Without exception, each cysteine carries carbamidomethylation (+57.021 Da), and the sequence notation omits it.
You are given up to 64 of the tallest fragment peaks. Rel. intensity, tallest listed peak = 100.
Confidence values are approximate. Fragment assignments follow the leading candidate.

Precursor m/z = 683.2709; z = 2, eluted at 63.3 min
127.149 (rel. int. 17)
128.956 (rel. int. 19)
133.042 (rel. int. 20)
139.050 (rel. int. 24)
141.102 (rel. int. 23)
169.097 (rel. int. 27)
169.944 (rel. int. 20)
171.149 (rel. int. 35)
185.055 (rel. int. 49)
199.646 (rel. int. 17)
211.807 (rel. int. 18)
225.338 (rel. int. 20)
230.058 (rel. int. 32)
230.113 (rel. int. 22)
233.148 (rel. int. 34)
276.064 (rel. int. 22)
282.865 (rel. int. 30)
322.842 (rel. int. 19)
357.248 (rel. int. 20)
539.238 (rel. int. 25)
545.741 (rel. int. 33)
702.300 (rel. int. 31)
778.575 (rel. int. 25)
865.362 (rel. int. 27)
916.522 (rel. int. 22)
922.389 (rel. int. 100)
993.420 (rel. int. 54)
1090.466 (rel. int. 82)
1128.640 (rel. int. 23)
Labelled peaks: 539.238 is y4, 702.300 is y5, 865.362 is y6, 922.389 is y7, 993.420 is y8, 1090.466 is y9, 545.741 is y9^2, 276.064 is b2, 133.042 is a1, 141.102 is int(PA-28), 169.097 is int(PA)
Best candidate: CDPAGYYCGFR (confident, 99%)
Mods: only the fixed ones
Formula: C59H80N16O18S2
Precursor mass error: -0.4 ppm
Cleavages seen: 6 of 10
Species: Sparus aurata
Residues the ladder does not order: C1-D2, C8-R11

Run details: The sample was prepared from Sparus aurata. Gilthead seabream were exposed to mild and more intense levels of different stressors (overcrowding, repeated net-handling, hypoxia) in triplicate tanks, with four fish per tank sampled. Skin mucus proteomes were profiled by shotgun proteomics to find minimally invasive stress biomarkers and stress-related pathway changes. Sample details: material: skin mucus; treatment: hypoxia. The enzyme used for digestion was trypsin. Acquisition instrument: Q Exactive.